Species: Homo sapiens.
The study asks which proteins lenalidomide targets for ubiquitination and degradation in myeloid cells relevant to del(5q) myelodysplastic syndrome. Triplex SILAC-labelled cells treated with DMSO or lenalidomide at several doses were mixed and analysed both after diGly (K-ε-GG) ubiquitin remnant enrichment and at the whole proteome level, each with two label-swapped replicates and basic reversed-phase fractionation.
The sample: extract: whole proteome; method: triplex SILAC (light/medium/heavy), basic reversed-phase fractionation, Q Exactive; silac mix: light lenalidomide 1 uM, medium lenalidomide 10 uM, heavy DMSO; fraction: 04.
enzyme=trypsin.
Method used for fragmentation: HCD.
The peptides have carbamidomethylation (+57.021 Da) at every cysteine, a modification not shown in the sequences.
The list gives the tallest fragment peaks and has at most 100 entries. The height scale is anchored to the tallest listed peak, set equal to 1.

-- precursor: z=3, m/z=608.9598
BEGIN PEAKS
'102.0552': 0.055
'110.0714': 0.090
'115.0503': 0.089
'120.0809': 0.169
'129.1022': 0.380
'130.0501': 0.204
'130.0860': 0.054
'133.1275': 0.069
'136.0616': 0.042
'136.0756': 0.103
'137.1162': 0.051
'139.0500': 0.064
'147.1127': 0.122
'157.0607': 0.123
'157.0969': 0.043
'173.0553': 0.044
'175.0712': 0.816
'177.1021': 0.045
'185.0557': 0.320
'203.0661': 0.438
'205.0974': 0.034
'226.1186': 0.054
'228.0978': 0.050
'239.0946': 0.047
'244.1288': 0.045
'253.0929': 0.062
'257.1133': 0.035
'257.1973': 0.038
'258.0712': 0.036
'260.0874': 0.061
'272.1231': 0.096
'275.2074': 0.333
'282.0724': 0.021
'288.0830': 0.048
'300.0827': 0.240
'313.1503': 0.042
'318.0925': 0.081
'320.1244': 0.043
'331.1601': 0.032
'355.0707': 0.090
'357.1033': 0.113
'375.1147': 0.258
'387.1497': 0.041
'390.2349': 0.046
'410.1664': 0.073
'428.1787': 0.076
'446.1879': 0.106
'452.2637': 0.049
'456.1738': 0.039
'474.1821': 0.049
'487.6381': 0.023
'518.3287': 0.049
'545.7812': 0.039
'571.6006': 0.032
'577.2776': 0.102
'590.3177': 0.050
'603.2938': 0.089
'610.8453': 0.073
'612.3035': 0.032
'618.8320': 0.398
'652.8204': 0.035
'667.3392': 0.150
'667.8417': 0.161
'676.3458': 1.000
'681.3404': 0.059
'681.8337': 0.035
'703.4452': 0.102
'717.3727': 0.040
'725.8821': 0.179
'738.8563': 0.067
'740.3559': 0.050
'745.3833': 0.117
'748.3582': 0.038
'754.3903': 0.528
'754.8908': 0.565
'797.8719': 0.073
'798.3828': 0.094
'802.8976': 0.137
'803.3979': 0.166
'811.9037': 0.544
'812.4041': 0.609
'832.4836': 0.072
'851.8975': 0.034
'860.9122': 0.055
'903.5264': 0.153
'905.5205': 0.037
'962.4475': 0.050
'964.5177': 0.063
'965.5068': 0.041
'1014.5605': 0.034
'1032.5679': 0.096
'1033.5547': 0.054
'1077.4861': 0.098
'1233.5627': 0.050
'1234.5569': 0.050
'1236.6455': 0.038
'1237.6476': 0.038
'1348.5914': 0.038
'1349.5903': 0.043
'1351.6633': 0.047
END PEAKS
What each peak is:
y_1 147.1127
y_2 275.2074
y_3 390.2349
y_4 518.3287
y_6 703.4452
y_7 832.4836
y_8 903.5264
y_8++ 452.2637
y_9 1032.5679
y_10++ 590.3177
y_11 1236.6455
y_11++ 618.8320
y_12++ 676.3458
y_13++ 725.8821
y_14++ 754.3903
y_15++ 811.9037
b_2 203.0661
b_3 318.0925
b_4 375.1147
b_5 474.1821
y_1-H2O 129.1022
y_1-NH3 130.0860
y_2-H2O 257.1973
y_9-H2O 1014.5605
y_12-H2O++ 667.3392
y_13-NH3++ 717.3727
y_14-H2O++ 745.3833
y_15-H2O++ 802.8976
y_15-NH3++ 803.3979
b_2-H2O 185.0557
b_3-H2O 300.0827
b_4-H2O 357.1033
b_5-H2O 456.1738
a_2 175.0712
a_5 446.1879
internal GV 157.0969
internal DG 173.0553
internal GF-CO 177.1021
internal GF 205.0974
internal KD 244.1288
internal SDG 260.0874
internal DGV 272.1231
internal DGF 320.1244
internal DGVD 387.1497
immonium E 102.0552
immonium F 120.0809
y_12-H2O++ iso1 667.8417
y_14++ iso1 754.8908
y_15++ iso1 812.4041
y_11 iso1 1237.6476
ID: DSDGVDGFEAEGKKDKK (near certain)
Mods: none
Error: +2.1 ppm
Share of listed intensity explained: 76%
Bond coverage: 14 of 16
Precursor neutral mass: 1823.858 Da
Stretches of unproven order: D1-S2, G12-K13